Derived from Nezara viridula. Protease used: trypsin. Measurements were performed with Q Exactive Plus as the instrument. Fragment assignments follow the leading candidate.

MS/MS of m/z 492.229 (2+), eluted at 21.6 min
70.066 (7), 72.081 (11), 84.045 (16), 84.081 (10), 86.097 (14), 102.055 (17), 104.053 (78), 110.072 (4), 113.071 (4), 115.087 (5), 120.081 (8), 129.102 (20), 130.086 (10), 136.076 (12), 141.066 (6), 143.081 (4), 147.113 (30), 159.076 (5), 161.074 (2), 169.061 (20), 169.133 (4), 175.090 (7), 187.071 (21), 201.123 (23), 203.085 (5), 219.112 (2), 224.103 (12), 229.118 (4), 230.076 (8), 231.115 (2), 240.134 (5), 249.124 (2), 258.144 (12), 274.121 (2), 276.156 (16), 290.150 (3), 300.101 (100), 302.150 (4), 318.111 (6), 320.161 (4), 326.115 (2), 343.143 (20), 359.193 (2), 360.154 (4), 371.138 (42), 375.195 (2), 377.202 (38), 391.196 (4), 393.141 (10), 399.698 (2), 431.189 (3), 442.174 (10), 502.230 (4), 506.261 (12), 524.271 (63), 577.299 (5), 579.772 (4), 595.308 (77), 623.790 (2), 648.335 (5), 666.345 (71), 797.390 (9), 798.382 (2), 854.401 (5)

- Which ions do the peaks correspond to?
  147.11 = y1 +K | 276.16 = y2 +E | 377.20 = y3 +T | 524.27 = y4 +F | 595.31 = y5 +A | 666.35 = y6 +A | 797.39 = y7 +M | 854.40 = y8 +G | 187.07 = b2 +EG | 318.11 = b3 +M | 129.10 = y1-H2O | 130.09 = y1-NH3 | 258.14 = y2-H2O | 359.19 = y3-H2O | 506.26 = y4-H2O | 577.30 = y5-H2O | 648.34 = y6-H2O | 169.06 = b2-H2O | 300.10 = b3-H2O | 371.14 = b4-H2O | 442.17 = b5-H2O | 102.06 = a1 | 159.08 = a2 | 115.09 = internal AA-CO | 143.08 = internal AA | 175.09 = internal MA-CO | 203.09 = internal MA | 219.11 = internal AF | 249.12 = internal FT | 274.12 = internal MAA | 290.15 = internal AAF | 302.15 = internal AFT-H2O | 320.16 = internal AFT | 391.20 = internal AAFT | 84.05 = immonium E-H2O | 84.08 = immonium K-NH3 | 104.05 = immonium M | 120.08 = immonium F

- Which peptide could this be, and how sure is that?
  EGMAAFTEK
Reliability: confident, 99%